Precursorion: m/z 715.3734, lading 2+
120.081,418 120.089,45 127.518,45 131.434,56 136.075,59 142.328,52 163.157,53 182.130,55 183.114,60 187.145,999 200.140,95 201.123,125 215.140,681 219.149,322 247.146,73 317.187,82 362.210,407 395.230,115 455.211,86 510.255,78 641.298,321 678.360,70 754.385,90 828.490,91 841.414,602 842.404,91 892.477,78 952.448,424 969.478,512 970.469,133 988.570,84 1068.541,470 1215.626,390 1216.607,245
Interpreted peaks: a2 = 187.145; b2 = 215.140; y7 = 841.414; y8 = 969.478; y9 = 1068.541; y8-NH3 = 952.448; Imm-F = 120.081; b3 = 362.210; y10 = 1215.626; internal FV-CO = 219.149; y5 = 641.298; internal SI = 201.123; y3 = 395.230; y6 = 754.385; y4 = 510.255; internal FV = 247.146; internal SI-H2O = 183.114
Putative peptide: TLFVQSIMDTFK
Confidence in the match: 0.99
Mods: none; Formula: C66H104N14O19S; Calculated monoisotopic mass: 1428.7323 Da; Precursor error: -0.0 ppm; Backbone bonds with an ion: 8 of 11; From protein: FAST kinase domain-containing protein 4 (LOC113493386, A0A7E5VFX6); Location: 425-436

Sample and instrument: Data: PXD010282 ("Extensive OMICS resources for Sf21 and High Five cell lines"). Organisms in this study: Spodoptera frugiperda and Trichoplusia ni. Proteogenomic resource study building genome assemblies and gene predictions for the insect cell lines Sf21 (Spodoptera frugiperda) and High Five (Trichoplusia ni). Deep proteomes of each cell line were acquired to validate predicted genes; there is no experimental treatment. Protein digestion was performed with trypsin. Where isotope peaks gave a fragment's charge, it was converted to its singly charged m/z.